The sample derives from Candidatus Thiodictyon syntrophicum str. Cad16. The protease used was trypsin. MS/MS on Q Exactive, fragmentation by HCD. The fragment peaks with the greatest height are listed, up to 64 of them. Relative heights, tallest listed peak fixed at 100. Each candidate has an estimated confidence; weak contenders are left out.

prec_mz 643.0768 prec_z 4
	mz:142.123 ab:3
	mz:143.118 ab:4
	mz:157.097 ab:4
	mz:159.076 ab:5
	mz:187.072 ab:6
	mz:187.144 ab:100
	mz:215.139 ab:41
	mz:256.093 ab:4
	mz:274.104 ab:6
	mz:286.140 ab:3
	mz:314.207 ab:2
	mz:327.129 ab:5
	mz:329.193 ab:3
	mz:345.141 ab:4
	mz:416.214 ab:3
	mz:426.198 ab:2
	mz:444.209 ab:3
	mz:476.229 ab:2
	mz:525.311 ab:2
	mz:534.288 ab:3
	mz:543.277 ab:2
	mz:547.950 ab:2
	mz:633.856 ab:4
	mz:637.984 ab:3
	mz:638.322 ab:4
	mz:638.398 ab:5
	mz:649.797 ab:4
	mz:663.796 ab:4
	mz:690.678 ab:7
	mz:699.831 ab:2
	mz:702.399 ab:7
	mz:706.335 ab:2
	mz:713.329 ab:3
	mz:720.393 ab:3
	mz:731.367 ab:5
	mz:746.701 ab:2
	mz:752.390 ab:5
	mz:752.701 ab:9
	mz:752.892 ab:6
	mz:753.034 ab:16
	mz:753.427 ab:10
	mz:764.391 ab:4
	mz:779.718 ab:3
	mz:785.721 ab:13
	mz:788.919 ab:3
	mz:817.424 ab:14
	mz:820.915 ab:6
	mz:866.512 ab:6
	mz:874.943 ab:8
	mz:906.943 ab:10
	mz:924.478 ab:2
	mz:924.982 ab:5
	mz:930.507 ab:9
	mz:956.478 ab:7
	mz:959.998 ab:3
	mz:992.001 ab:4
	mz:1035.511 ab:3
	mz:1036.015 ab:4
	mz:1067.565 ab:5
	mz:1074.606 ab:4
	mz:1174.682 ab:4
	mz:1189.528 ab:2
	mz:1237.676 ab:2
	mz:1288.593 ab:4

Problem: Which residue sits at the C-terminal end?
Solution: It is arginine (R).

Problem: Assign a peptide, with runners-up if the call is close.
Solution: TLVGESAVGDHHEVAHIDLIM[+15.9949]GPR (99%)

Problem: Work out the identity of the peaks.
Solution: 187.144: a2+, 215.139: b2+, 753.034: y21+++ isotope, 817.424: y7+, 785.721: y22+++, 906.943: y16++, 753.427: y7-CH4SO+, 930.507: y8+, 752.701: y21+++, 874.943: y16-CH4SO++, 956.478: y17++, 702.399: y6+, 690.678: y19+++, 752.892: y13++ isotope, 187.072: int(GE), 274.104: int(GES), 866.512: y8-CH4SO+, 820.915: y14++, 159.076: int(SA), 638.398: y6-CH4SO+, 752.390: y13++, 1067.565: y9+, 345.141: int(GESA), 638.322: y17+++ isotope, 1036.015: y19++ isotope, 157.097: int(VG), 1074.606: y10-CH4SO+, 256.093: int(GES-H2O), 992.001: y18++, 534.288: y9++, 788.919: y14-CH4SO++, 720.393: y13-CH4SO++, 329.193: y3+, 959.998: y18-CH4SO++, 286.140: int(VGE), 1035.511: y19++, 637.984: y17+++, 525.311: y5-CH4SO+, 1237.676: y11+, 476.229: y4+, 314.207: b3+, 924.478: y17-CH4SO++

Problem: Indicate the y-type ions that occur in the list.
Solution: y3, y4, y6, y7, y8, y9, y11, y13, y14, y16, y17, y18, y19, y21 and y22.

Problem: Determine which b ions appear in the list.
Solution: b2 and b3.

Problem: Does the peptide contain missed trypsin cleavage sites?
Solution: Zero missed sites.

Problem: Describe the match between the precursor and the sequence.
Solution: By calculation the m/z is 643.0761, which means an error of +1.0 ppm.